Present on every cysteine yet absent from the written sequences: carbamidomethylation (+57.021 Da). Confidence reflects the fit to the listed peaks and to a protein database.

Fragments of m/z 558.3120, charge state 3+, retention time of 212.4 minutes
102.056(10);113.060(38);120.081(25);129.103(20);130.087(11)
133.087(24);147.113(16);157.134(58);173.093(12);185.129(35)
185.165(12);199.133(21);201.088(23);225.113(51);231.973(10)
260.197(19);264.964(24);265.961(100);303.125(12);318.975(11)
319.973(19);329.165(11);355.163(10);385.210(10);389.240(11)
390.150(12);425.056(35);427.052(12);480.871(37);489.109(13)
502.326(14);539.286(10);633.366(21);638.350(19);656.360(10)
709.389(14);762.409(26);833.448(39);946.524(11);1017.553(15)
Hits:
1) ALAEATVALAEMLELK | almost certain
Elemental formula: C74H129N17O24S
Monoisotopic mass: 1671.9117 Da
Error: +1.5 ppm
Intensity explained: 42%
Bond coverage: 12 of 15
Organism: Homo sapiens
Observed mass: 1671.914 Da
Order not fixed by the main ion series: A1-L2, A5-V7
Fragment annotation: 147.113 y1 +K, 260.197 y2 +L, 389.240 y3 +E, 502.326 y4 +L, 633.366 y5 +M, 762.409 y6 +E, 833.448 y7 +A, 946.524 y8 +L, 1017.553 y9 +A, 709.389 y13²⁺, 185.129 b2 +AL, 385.210 b4 +AE, 656.360 b7 +ATV, 129.103 y1-H2O, 130.087 y1-NH3, 539.286 b6-H2O, 638.350 b7-H2O, 157.134 a2, 102.056 imm E

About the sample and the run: Sample from Homo sapiens. MS2 fragmentation method: HCD.